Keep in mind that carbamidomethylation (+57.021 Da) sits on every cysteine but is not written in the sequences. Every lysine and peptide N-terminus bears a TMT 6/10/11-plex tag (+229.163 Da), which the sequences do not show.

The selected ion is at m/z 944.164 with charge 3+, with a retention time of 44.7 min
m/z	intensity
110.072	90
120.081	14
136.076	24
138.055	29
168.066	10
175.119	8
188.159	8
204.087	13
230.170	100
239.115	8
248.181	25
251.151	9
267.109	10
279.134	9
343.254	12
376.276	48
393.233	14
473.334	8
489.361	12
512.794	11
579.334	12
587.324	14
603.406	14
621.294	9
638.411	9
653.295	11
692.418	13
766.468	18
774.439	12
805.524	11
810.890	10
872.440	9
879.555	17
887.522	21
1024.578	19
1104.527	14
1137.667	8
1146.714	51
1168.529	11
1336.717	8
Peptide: IEDM(ox)AMMTHLHEPAVLYNLK
Posterior probability: 45%
Other possibilities: IEDMAM(ox)MTHLHEPAVLYNLK - 30%; IEDMAMM(ox)THLHEPAVLYNLK - 25%
The peaks do not settle the modification site.
Fragment assignments under the best match: y1 376.28, y2 489.36, y3 603.41, y4 766.47, y5 879.56, y8 1146.71, b1 343.25, b3 587.32, b8 1168.53, b9(2+) 653.30, b6-CH4SO 872.44, b8-CH4SO 1104.53, int(TH) 239.12, int(HL) 251.15, int(HE) 267.11, imm. H 110.07, imm. Y 136.08, intact tag 230.17

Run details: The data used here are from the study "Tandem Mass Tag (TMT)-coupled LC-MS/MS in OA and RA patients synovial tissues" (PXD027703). Species of origin: Homo sapiens. Sample conditions: run type: fraction series; material: synovial tissue; mixed groups: rheumatoid arthritis pools and osteoarthritis pools; extract: high pH reversed-phase peptide fraction. The digest was prepared with trypsin. MS instrument: Q Exactive | fragmentation: HCD.